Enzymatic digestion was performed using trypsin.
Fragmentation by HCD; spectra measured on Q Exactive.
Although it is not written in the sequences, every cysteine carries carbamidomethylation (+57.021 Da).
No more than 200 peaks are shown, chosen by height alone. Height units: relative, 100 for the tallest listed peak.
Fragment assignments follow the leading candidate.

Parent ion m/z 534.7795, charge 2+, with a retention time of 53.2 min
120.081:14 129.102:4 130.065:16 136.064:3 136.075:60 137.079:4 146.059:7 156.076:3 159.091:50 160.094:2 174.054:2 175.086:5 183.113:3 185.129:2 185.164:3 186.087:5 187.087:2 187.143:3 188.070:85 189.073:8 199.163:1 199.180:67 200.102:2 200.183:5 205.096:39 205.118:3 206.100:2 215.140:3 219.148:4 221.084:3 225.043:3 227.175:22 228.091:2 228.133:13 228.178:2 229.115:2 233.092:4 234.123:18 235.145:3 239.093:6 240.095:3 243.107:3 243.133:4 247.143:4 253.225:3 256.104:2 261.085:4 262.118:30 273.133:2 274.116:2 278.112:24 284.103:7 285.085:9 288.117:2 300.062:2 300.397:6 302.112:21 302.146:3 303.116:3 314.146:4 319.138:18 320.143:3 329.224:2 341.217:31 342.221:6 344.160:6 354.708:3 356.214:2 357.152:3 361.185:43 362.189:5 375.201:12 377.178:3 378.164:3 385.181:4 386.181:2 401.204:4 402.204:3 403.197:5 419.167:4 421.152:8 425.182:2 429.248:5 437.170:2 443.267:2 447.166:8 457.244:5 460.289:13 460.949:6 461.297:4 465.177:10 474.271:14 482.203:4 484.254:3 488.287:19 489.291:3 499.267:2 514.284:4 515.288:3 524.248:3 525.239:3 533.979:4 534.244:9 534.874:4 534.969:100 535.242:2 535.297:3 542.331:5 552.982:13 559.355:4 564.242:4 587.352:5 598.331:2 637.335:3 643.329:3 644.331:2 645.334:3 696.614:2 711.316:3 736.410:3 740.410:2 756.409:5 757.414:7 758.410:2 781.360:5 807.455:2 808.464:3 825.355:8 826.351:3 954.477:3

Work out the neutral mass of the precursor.
First m/z − 1.00728, then × 2: 1067.544 Da.

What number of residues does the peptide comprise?
Residue count: 8.

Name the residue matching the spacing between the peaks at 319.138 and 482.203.
Gap: 163.065 | Match: tyrosine (Y) | Residue mass: 163.063

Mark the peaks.
120.081 Imm-F; 136.075 Imm-Y; 137.079 Imm-Y M+1; 159.091 Imm-W; 160.094 Imm-W M+1; 187.087 y1-H2O; 199.180 a2; 200.183 a2 M+1; 205.096 y1; 206.100 y1 M+1; 219.148 int. FV-CO; 227.175 b2; 228.133 int. IN; 228.178 b2 M+1; 234.123 int. NF-CO; 247.143 int. FV; 262.118 int. NF; 278.112 int. YN; 302.112 y2-NH3; 303.116 y2-NH3 M+1; 319.138 y2; 320.143 y2 M+1; 341.217 b3; 342.221 b3 M+1; 361.185 int. NFV; 362.189 int. NFV M+1; 375.201 int. INF; 377.178 int. VYN; 460.289 a4; 465.177 y3-NH3; 474.271 int. INFV; 482.203 y3; 488.287 b4; 489.291 b4 M+1; 524.248 int. NFVY; 559.355 a5; 564.242 y4-NH3; 587.352 b5; 711.316 y5-NH3; 825.355 y6-NH3; 826.351 y6-NH3 M+1

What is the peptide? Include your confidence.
{"LINFVYNW": "99%"}